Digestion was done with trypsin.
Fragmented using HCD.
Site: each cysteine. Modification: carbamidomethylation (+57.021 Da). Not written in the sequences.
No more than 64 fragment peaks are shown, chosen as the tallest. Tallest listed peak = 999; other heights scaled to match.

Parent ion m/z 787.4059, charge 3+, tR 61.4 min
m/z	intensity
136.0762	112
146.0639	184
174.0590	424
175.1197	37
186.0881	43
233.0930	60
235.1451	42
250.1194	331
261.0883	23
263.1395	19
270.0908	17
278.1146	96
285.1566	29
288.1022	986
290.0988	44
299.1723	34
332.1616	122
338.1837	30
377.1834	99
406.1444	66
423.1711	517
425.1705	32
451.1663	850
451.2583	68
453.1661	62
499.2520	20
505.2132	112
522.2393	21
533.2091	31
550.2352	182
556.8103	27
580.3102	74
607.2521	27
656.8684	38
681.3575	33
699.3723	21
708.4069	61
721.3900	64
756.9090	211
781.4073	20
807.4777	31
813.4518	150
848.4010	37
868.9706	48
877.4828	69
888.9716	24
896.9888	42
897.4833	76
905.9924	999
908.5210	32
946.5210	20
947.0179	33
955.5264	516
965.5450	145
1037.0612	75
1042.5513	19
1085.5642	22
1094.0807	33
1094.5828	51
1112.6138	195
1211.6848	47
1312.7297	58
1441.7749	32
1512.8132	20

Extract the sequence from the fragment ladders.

The neutral mass calculated from the precursor m/z 787.4059 and charge 3+ is 2359.196 Da.

y series, C-terminal residue first, counted from water plus a proton (19.018):
y1 175.1197: +156.1019 = R
y2 338.1837: +163.0640 = Y
y4 580.3102: +242.1265 = a gap that could be E + L/I, or K + N
y5 708.4069: +128.0967 = K
y6 807.4777: +99.0708 = V
y7 908.5210: +101.0433 = T
y8 965.5450: +57.0240 = G
y9 1112.6138: +147.0688 = F
y10 1211.6848: +99.0710 = V
y11 1312.7297: +101.0449 = T
y12 1441.7749: +129.0452 = E
y13 1512.8132: +71.0383 = A
Between the last y ion and the whole peptide (MH+): 847.39 = residues left unassigned

b series, read from the N-terminus, starting from a proton (1.007):
b1 174.0590: +173.0517 = M with the terminal +42.01
b2 288.1022: +114.0432 = N
b3 451.1663: +163.0641 = Y
b4 550.2352: +99.0689 = V
b5 607.2521: +57.0169 = G
b7 848.4010: +241.1489 = a gap that could be L/I + Q

Together the steps give [+42.0106]-MNYVG<241.1489>AETVFGTVK<242.1265>YR, with each open stretch written as its mass.

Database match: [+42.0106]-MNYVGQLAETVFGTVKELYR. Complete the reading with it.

The gap of 241.1489 is QL, calculated 241.143.
The gap of 242.1265 is EL, calculated 242.127.
Whole peptide: calculated 2359.188 Da, measured 2359.196.

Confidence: secure, 99%
Fragment ions:
136.0762 → Imm-Y
146.0639 → a_1
174.0590 → b_1
175.1197 → y_1
186.0881 → internal-GQ
235.1451 → internal-YV-CO
250.1194 → internal-NY-CO
263.1395 → internal-YV
270.0908 → b_2-H2O
278.1146 → internal-NY
285.1566 → internal-VGQ
288.1022 → b_2
299.1723 → internal-GQL
338.1837 → y_2
377.1834 → internal-NYV
423.1711 → a_3
451.1663 → b_3
522.2393 → a_4
533.2091 → b_4-NH3
550.2352 → b_4
556.8103 → y_9++
580.3102 → y_4
607.2521 → b_5
656.8684 → y_11++
708.4069 → y_5
721.3900 → y_12++
756.9090 → y_13++
781.4073 → prec-H2O+++
807.4777 → y_6
813.4518 → y_14++
848.4010 → b_7
868.9706 → y_15-NH3++
877.4828 → y_15++
896.9888 → y_16-H2O++
897.4833 → y_16-NH3++
905.9924 → y_16++
908.5210 → y_7
946.5210 → y_17-H2O++
947.0179 → y_17-NH3++
955.5264 → y_17++
965.5450 → y_8
1037.0612 → y_18++
1085.5642 → y_19-NH3++
1094.0807 → y_19++
1094.5828 → y_19++ isotope
1112.6138 → y_9
1211.6848 → y_10
1312.7297 → y_11
1441.7749 → y_12
1512.8132 → y_13